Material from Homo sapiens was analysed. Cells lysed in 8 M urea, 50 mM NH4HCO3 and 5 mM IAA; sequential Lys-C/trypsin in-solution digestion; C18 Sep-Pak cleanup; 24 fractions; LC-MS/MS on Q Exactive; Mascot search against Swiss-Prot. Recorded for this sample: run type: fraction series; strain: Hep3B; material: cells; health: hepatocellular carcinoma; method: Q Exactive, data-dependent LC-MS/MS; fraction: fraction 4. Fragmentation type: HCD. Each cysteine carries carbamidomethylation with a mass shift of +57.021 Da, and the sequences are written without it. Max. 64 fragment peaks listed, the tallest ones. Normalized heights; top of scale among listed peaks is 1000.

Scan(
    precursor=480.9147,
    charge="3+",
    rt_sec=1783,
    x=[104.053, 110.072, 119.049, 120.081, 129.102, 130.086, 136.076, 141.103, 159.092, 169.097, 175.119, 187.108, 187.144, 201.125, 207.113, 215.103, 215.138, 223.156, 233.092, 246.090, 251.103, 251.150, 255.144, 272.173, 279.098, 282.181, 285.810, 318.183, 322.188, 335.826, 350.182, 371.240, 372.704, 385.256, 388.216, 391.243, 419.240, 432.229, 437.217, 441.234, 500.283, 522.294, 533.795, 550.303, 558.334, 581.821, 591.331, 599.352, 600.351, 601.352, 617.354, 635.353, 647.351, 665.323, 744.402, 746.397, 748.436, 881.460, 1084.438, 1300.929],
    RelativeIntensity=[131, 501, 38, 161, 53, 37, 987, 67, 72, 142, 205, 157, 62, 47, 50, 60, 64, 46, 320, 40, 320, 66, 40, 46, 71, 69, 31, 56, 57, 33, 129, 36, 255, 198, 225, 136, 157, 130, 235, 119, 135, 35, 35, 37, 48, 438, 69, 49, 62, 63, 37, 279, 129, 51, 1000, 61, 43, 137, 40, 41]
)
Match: YDPALHPFEVPR
Probability: 99%
Molecular formula: C68H97N17O18 | Precursor error: +1.7 ppm | From protein: DDB1- and CUL4-associated factor 13 (DCAF13, Q9NV06) | Location: 28-39 | Taxon: Homo sapiens | Order taken from the database: Y1-D2, P3-L5
Marked peaks: y1 = 175.12, y2 = 272.17, y3 = 371.24, y4 = 500.28, y5 = 647.35, y6 = 744.40, y6++ = 372.70, y7 = 881.46, y7++ = 441.23, y10++ = 581.82, y10+++ = 388.22, b2 = 279.10, y2-NH3 = 255.14, y7-H2O++ = 432.23, a2 = 251.10, PA-CO internal = 141.10, PA internal = 169.10, LH-CO internal = 223.16, LH internal = 251.15, PAL internal = 282.18, ALH internal = 322.19, PALH internal = 419.24, H immonium = 110.07, F immonium = 120.08, Y immonium = 136.08